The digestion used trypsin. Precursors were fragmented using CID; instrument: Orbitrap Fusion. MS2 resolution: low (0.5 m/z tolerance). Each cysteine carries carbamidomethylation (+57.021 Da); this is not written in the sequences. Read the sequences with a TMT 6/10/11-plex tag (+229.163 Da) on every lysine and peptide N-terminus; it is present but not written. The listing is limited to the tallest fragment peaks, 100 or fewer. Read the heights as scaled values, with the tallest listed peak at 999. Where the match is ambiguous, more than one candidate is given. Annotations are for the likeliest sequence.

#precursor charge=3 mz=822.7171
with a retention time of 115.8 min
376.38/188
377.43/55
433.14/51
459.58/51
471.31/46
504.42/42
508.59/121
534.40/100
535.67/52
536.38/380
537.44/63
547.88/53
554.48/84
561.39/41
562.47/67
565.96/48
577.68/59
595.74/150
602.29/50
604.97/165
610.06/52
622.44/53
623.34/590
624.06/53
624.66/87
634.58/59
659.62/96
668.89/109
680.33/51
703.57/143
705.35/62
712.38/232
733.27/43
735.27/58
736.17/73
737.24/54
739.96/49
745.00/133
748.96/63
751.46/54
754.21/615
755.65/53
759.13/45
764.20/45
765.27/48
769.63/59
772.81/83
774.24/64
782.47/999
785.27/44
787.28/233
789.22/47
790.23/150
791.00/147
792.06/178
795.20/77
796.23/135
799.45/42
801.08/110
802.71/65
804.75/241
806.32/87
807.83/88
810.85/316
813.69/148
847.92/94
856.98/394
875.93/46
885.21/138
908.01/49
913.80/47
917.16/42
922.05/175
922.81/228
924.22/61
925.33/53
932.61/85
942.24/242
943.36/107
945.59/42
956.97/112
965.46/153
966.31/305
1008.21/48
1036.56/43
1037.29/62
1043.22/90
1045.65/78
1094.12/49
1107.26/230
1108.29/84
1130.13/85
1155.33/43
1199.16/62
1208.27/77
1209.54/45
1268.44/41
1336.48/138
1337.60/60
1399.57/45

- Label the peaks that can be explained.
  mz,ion
376.38,y1 +K
536.38,y2 +C
623.34,y3 +S
754.21,y4 +M
885.21,y5 +M
942.24,y6 +G
1043.22,y7 +T
680.33,y10++ +TQS
733.27,b4
1008.21,b6 +DC
1107.26,b7 +V
604.97,b8++ +T
1336.48,b9 +Q
668.89,b9++
712.38,b10++ +S
856.98,b13++ +TGM
922.81,b14++ +M
966.31,b15++ +S
595.74,b8-H2O++
782.47,b12-H2O++
847.92,b13-H2O++
956.97,b15-H2O++
377.43,y1 isotope
537.44,y2 isotope
943.36,y6 isotope
1108.29,b7 isotope
1337.60,b9 isotope

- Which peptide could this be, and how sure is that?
  1. GLWM(ox)DCVTQSTGMMSCK (very strong)